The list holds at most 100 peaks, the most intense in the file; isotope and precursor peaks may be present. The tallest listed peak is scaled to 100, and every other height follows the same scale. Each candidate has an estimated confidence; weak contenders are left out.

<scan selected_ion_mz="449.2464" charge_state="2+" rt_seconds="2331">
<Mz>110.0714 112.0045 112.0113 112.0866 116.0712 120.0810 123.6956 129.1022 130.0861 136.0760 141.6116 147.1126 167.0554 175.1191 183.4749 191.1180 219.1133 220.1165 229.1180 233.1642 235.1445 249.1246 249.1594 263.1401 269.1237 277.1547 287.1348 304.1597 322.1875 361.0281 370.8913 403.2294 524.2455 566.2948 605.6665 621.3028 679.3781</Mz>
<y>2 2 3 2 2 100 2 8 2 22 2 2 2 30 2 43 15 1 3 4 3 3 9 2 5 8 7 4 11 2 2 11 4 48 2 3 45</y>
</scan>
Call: AFLYVER
P(correct): 99%
Could also be: none in contention
Modified residues: none; Calculated mass: 896.4756 Da; Precursor error: +2.9 ppm; Intensity explained: 85%; Cleavages seen: 5 of 6; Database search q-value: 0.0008; Protein match: GTPase Era (era, S6A4D9); Residues: 230-236; Observed mass: 896.478 Da
Fragment matches: 120.0810 -> imm F | 566.2948 -> y_4 | 679.3781 -> y_5 | 191.1180 -> a_2 | 175.1191 -> y_1 | 136.0760 -> imm Y | 219.1133 -> b_2 | 403.2294 -> y_3 | 249.1594 -> internal LY-CO | 277.1547 -> internal LY | 287.1348 -> y_2-NH3 | 304.1597 -> y_2 | 235.1445 -> internal YV-CO | 229.1180 -> internal VE | 263.1401 -> internal YV | 112.0866 -> imm R-NH3 | 220.1165 -> b_2 M+1

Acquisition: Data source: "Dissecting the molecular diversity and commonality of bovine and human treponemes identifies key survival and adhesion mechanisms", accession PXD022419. The sample: organism: Treponema pedis; material: cell pellet. The sample was digested using trypsin. Spectra from Q Exactive.